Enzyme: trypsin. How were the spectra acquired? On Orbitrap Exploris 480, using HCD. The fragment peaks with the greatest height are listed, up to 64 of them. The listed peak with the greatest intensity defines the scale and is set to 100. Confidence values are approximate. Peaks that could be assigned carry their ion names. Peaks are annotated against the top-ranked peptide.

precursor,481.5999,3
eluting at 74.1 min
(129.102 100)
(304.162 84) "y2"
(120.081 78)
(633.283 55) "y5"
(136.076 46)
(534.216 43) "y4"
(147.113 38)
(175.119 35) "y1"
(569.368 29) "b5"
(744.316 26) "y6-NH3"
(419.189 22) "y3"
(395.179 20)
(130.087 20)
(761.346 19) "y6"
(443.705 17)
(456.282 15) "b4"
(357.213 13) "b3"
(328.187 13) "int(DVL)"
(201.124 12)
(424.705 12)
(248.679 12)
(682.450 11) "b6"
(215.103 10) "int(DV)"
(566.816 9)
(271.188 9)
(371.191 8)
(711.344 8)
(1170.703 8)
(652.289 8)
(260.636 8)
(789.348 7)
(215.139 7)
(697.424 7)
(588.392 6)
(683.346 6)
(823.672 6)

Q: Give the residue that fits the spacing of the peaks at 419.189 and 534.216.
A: Subtraction gives 115.027, which matches the residue mass of aspartate (D) (115.027).

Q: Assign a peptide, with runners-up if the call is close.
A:
- LKDVLLQVDDER: secure, 99%

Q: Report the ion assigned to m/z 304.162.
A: Peak m/z 304.162 -> y2: the last 2 residues (ER), charge 1+.

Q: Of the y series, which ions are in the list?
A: y1, y2, y3, y4, y5 and y6.

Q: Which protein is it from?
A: Myosin-9 (MYH9, P35579), residues 1844 to 1855.

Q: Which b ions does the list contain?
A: b3, b4, b5 and b6.